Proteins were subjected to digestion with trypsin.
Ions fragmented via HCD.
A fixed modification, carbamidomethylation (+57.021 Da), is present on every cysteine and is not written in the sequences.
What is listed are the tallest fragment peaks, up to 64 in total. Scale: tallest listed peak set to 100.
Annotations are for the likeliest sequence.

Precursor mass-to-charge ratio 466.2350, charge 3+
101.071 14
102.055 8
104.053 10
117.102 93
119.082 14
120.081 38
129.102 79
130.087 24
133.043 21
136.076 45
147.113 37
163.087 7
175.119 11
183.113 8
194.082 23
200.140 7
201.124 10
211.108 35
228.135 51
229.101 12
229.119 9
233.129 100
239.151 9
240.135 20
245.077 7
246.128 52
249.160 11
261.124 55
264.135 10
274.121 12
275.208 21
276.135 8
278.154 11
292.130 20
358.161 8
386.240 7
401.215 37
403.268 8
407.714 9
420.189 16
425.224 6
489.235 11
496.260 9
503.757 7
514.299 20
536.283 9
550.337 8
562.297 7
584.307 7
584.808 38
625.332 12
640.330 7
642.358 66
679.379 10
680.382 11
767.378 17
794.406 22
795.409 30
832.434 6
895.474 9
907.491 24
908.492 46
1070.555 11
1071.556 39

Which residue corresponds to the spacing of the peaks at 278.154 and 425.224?
For a gap of 147.070, the match is phenylalanine (F), with residue mass 147.068.

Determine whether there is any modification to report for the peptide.
No modification to report.

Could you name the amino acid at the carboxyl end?
K, lysine.

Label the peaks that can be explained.
147.113 y_1, 278.154 y_2, 425.224 y_3, 496.260 y_4, 767.378 y_7, 895.474 y_8, 562.297 y_10++, 274.121 b_2, 129.102 y_1-H2O, 130.087 y_1-NH3, 503.757 y_9-H2O++, 133.043 a_1, 246.128 a_2, 102.055 Imm-E, 104.053 Imm-M, 120.081 Imm-F

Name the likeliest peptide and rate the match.
CLVEKGDVAFMK [0.99]
Probably co-isolated: VQPYLDEFQKK, 3+, precursor 465.58. Ions: 228.135 b_2, 275.208 y_2, 403.268 y_3, 550.337 y_4, 679.379 y_5, 794.406 y_6, 907.491 y_7, 1070.555 y_8